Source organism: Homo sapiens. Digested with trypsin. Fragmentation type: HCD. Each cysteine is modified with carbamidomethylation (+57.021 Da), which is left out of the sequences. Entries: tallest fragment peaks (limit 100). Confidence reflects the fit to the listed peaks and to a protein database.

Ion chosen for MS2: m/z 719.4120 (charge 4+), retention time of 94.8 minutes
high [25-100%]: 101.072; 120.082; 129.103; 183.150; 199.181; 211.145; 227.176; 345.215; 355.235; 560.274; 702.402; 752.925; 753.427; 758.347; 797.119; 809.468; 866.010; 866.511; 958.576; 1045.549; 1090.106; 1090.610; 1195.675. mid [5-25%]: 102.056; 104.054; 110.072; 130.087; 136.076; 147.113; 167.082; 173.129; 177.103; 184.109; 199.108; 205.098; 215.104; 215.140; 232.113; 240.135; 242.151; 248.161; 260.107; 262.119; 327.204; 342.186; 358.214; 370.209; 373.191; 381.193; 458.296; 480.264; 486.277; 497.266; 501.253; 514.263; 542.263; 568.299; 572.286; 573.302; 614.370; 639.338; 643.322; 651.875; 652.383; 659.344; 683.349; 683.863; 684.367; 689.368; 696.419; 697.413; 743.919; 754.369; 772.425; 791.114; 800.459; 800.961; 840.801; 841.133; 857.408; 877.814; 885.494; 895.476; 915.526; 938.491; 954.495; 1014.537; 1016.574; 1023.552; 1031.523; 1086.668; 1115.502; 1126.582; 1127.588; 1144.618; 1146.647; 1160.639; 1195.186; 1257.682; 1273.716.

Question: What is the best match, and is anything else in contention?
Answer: LLQMPLFSDVLLTTSEKPQFKIPTK 99%

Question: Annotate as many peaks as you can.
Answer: 101.072 (Imm-Q), 102.056 (Imm-E), 104.054 (Imm-M), 120.082 (Imm-F), 129.103 (y1-H2O+), 130.087 (y1-NH3+), 147.113 (y1+), 183.150 (int. PL-CO), 199.108 (int. PT), 199.181 (a2+), 211.145 (int. PL), 215.104 (int. DV), 215.140 (int. LT), 227.176 (b2+), 232.113 (int. QM-CO), 242.151 (int. LQ), 248.161 (y2+), 260.107 (int. QM), 327.204 (y3-H2O+), 342.186 (int. MPL), 345.215 (y3+), 355.235 (b3+), 358.214 (int. PLF), 373.191 (int. LQM), 458.296 (y4+), 486.277 (b4+), 560.274 (int. PLFSD), 614.370 (int. PQFKI), 651.875 (y11++), 659.344 (int. PLFSDV), 696.419 (b6+), 702.402 (y12++), 743.919 (y13-H2O++), 752.925 (y13++), 753.427 (y13++ M+1), 797.119 (y21+++), 800.459 (y14-H2O++), 800.961 (y14-NH3++), 809.468 (y14++), 840.801 (y22+++), 841.133 (y22+++ M+1), 866.010 (y15++), 866.511 (y15++ M+1), 958.576 (y8+), 1016.574 (y18++), 1045.549 (b9+), 1086.668 (y9+), 1090.106 (y19++), 1090.610 (y19++ M+1), 1127.588 (b10-NH3+), 1144.618 (b10+), 1146.647 (y20++), 1195.186 (y21++), 1257.682 (b11+)

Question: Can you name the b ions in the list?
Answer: b2, b3, b4, b6, b9, b10 and b11.

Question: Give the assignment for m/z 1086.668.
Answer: For m/z 1086.668, the assignment is y9+: the last 9 residues (KPQFKIPTK), charge 1+.

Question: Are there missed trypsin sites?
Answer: The peptide has 1, after K21.